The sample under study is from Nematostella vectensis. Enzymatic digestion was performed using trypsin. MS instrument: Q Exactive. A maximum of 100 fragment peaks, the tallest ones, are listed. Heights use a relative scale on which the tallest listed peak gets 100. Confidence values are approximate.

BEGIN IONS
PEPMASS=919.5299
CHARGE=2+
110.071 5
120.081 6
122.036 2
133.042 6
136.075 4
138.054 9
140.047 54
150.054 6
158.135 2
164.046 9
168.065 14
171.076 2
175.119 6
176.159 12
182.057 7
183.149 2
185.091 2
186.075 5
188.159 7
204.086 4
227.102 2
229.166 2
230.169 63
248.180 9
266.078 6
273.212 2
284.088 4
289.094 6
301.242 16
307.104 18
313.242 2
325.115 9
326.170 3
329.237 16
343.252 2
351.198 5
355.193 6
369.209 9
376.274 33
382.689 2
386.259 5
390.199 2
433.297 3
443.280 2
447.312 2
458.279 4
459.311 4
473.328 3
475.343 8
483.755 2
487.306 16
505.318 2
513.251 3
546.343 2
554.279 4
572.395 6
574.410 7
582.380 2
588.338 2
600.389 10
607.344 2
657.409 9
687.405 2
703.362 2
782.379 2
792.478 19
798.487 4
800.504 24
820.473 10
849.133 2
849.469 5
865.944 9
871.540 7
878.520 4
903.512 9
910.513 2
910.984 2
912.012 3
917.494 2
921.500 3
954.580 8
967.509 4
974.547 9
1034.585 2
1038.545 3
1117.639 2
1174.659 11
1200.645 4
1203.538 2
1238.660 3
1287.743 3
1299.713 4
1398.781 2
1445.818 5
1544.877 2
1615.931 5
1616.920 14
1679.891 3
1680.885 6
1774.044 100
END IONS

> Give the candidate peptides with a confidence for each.
[TMT6plex]-VGTIGYM[Oxidation]APEVVK[TMT6plex] (firm, 99%)

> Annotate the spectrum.
136.075 immonium Y | 230.169 cleaved tag | 301.242 a1 | 326.170 int(PEV) | 329.237 b1 | 376.274 y1 | 386.259 b2 | 459.311 a3 | 475.343 y2 | 487.306 b3 | 572.395 a4 | 574.410 y3 | 582.380 b4-H2O | 600.389 b4 | 657.409 b5 | 792.478 a6 | 800.504 y5 | 820.473 b6 | 871.540 y6 | 903.512 b7-CH4SO | 910.513 prec-H2O++ | 954.580 y7-CH4SO | 967.509 b7 | 974.547 b8-CH4SO | 1038.545 b8 | 1117.639 y8-CH4SO | 1174.659 y9-CH4SO | 1200.645 b10-CH4SO | 1238.660 y9 | 1287.743 y10-CH4SO | 1299.713 b11-CH4SO | 1398.781 b12-CH4SO | 1445.818 y12-CH4SO

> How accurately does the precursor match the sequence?
Using the theoretical m/z of 919.5285, one obtains an error of +1.5 ppm.

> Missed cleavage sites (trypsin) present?
Missed sites: 0.